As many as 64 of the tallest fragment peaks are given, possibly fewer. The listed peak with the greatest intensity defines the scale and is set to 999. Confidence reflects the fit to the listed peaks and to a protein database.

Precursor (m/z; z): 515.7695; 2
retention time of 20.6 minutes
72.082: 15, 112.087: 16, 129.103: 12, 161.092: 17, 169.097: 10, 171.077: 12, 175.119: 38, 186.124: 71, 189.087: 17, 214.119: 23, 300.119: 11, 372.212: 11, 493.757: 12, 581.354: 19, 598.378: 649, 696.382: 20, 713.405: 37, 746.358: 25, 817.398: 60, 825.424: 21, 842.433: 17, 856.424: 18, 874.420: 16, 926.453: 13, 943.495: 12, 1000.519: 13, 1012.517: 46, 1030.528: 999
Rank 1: STEDGPIRR (0.99)
Modified residues: none; Molecular formula: C41H71N15O16; Explained intensity: 85%; Cleavages seen: 5 of 8; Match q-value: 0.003; Precursor neutral mass: 1029.524 Da
Identified fragments: imm. R-NH3 (112.087) | a2 (161.092) | b2-H2O (171.077) | y1 (175.119) | b2 (189.087) | b3-H2O (300.119) | y5-NH3 (581.354) | y5 (598.378) | y6-NH3 (696.382) | y6 (713.405) | y7-NH3 (825.424) | b8 (856.424) | y8 (943.495) | parent (1030.528)

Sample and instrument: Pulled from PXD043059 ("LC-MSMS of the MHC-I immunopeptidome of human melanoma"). The sample analysed here came from Homo sapiens. Conditions of this sample: extract: MHC class I immunoprecipitated peptides. Sample preparation did not include digestion with a protease. Instrument | orbitrap.